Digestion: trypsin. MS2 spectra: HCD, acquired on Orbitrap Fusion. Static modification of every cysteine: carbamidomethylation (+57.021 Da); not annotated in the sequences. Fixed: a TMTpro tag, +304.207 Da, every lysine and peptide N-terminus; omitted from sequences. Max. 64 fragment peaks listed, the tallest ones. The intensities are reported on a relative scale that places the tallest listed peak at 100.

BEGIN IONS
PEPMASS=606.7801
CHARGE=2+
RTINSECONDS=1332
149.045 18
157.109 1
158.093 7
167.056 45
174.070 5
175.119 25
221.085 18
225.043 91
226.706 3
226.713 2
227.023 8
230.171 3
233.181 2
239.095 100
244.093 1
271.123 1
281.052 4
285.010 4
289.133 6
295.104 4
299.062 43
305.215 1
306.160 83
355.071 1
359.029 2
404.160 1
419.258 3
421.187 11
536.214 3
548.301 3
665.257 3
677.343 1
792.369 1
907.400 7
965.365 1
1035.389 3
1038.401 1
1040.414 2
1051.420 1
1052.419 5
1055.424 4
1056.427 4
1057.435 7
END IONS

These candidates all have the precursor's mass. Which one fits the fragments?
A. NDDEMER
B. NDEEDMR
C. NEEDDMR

C, that is, NEEDDMR.

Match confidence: secure, 99%
Ions assigned: 157.109 = y1-H2O | 158.093 = y1-NH3 | 175.119 = y1 | 289.133 = y2-NH3 | 305.215 = whole tag | 306.160 = y2 | 404.160 = y3-NH3 | 419.258 = b1 | 421.187 = y3 | 536.214 = y4 | 548.301 = b2 | 665.257 = y5 | 677.343 = b3 | 792.369 = b4 | 907.400 = b5